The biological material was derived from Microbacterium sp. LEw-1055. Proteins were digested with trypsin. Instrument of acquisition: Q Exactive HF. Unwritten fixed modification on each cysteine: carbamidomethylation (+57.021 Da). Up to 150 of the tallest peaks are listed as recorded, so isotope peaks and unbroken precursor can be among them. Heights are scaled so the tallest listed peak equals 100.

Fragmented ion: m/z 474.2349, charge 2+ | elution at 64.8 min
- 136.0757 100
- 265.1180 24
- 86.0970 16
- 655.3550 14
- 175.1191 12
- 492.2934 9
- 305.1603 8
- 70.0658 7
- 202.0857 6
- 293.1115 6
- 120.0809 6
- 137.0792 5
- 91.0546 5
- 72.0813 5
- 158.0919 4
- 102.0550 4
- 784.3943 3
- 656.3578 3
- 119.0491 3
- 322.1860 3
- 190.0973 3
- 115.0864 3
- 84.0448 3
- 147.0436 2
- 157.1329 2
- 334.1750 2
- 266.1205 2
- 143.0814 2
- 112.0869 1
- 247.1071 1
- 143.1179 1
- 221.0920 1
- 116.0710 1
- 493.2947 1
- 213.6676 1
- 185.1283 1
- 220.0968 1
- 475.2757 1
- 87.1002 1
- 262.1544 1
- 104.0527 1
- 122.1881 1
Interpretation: YEYGIFR
Estimated confidence: 99%
Modified residues: none | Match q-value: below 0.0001 | Precursor neutral mass: 946.455 Da
Identified fragments:
immonium E-H2O 84.0448
immonium L/I 86.0970
immonium L/I+i 87.1002
immonium E 102.0550
immonium R-NH3 112.0869
immonium F 120.0809
immonium Y 136.0757
immonium Y+i 137.0792
y1-NH3 158.0919
y1 175.1191
internal YG 221.0920
a2 265.1180
a2+i 266.1205
b2 293.1115
y2-NH3 305.1603
y2 322.1860
internal YGI 334.1750
y4 492.2934
y4+i 493.2947
y5 655.3550
y5+i 656.3578
y6 784.3943